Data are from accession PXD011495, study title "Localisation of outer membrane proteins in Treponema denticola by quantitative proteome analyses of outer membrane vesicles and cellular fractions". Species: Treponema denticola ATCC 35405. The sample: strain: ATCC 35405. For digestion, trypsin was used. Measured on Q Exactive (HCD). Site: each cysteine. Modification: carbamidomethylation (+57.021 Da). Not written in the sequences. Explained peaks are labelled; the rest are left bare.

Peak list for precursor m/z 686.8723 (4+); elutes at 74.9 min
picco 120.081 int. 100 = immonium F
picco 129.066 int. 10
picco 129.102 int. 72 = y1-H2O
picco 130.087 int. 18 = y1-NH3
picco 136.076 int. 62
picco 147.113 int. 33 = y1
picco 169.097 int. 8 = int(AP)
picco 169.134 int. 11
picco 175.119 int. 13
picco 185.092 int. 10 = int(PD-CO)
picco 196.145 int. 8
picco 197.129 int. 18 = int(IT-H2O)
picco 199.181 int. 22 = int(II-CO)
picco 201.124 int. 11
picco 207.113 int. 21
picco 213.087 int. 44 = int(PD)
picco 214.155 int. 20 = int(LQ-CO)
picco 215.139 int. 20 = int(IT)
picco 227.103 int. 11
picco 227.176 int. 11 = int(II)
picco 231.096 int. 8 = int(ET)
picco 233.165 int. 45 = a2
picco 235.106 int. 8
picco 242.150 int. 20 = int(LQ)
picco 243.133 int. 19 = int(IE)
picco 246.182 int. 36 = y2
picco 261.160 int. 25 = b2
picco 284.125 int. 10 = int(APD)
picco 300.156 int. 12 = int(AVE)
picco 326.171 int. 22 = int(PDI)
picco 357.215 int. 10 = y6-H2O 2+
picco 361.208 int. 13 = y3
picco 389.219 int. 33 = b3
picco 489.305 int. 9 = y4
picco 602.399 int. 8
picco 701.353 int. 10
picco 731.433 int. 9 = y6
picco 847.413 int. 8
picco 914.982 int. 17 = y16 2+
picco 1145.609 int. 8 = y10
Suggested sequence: FLQIIETAPDITEKEDAVELKDVK [fairly confident]
PTMs: none | Theoretical neutral mass: 2743.4531 Da | Mass error: +2.5 ppm | Bonds covered: 9 of 23 | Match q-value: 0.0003 | Source protein: ABC transporter, ATP-binding/permease protein (TDE_2264, Q73KF4) | Neutral mass: 2743.460 Da | Stretches of unproven order: F1-L2, I4-A8, P9-K14, E15-V18, E19-L20